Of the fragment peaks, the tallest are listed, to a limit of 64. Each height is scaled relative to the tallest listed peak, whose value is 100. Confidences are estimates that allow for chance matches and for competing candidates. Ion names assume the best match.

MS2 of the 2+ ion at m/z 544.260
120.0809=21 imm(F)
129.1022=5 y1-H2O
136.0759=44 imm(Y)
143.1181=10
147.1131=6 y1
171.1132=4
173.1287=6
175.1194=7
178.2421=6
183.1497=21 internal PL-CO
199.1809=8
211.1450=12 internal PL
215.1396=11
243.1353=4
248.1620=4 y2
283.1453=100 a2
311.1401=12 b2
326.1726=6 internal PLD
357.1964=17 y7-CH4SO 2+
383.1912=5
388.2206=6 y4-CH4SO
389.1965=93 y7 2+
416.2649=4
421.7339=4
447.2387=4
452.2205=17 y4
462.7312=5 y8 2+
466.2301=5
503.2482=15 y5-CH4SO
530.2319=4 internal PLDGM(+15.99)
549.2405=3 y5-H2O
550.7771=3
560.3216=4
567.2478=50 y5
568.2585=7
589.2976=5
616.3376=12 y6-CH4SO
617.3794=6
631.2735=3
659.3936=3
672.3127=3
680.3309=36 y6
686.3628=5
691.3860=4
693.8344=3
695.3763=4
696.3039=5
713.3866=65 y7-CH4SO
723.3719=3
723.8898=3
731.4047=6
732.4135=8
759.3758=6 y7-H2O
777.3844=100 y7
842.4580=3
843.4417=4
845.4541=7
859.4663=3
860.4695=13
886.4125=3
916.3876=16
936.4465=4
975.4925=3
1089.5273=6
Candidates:
* YFPLDGM(+15.99)TK: near certain
Modifications: oxidation on M7 | Calculated mass: 1086.5056 Da | Protein: Probable arginine kinase F46H5.3 (F46H5.3, Q10454) | Protein's organism: Caenorhabditis elegans

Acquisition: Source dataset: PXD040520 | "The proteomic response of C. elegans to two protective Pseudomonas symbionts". Taxonomy: Caenorhabditis elegans. Recorded for this sample: material: whole body; genotype: wild type; treatment: Pseudomonas lurida MYb11; time: 12 h post L4 (young adult); medium: peptone-free medium plates. Proteins were cut into peptides with trypsin. These are HCD spectra acquired on Orbitrap Fusion Lumos.